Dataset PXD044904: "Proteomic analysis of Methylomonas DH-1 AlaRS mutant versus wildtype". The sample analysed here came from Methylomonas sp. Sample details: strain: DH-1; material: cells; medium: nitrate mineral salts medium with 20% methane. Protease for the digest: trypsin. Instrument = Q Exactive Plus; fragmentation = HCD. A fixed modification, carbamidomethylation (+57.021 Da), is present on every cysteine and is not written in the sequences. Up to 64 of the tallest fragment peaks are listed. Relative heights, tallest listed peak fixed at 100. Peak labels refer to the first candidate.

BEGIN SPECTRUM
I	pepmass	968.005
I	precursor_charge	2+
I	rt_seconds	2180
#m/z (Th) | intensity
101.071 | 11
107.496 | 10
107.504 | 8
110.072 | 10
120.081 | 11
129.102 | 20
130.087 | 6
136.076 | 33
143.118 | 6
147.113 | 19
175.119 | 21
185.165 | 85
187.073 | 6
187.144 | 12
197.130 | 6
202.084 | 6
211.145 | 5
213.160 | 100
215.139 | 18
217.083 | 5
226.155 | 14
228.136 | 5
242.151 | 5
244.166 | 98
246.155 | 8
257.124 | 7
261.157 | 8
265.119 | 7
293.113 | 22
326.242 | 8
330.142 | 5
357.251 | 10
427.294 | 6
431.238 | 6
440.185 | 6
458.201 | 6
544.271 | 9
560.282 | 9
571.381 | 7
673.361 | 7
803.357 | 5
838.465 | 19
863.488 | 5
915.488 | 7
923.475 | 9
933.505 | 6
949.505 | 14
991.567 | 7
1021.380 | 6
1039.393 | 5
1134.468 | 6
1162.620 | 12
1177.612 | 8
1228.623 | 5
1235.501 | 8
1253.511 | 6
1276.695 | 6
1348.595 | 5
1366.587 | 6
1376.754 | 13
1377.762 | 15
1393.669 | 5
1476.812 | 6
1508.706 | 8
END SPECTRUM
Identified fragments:
| m/z | ion |
|---|---|
| 147.113 | y1 +K |
| 244.166 | y2 +P |
| 357.251 | y3 +I |
| 571.381 | y5 +TL |
| 863.488 | y7 +YE |
| 1177.612 | y10 +GEQ |
| 1508.706 | y13 +DSE |
| 213.160 | b2 +VI |
| 326.242 | b3 +I |
| 427.294 | b4 +T |
| 129.102 | y1-H2O |
| 130.087 | y1-NH3 |
| 226.155 | y2-H2O |
| 185.165 | a2 |
| 187.073 | int EG |
| 187.144 | int IT-CO |
| 197.130 | int IT-H2O |
| 211.145 | int IP |
| 215.139 | int IT |
| 217.083 | int TD |
| 265.119 | int YE-CO |
| 293.113 | int YE |
| 101.071 | immonium Q |
| 136.076 | immonium Y |
First choice: VIITDSEGEQYETLIPK (confident)
Modified residues: none | Formula: C86H139N19O31 | Intensity explained: 62% | Bonds covered: 9 of 16 | Measured neutral mass: 1933.995 Da | Order not fixed by the main ion series: V1-I2, D5-E7, G8-Q10, Y11-E12, T13-L14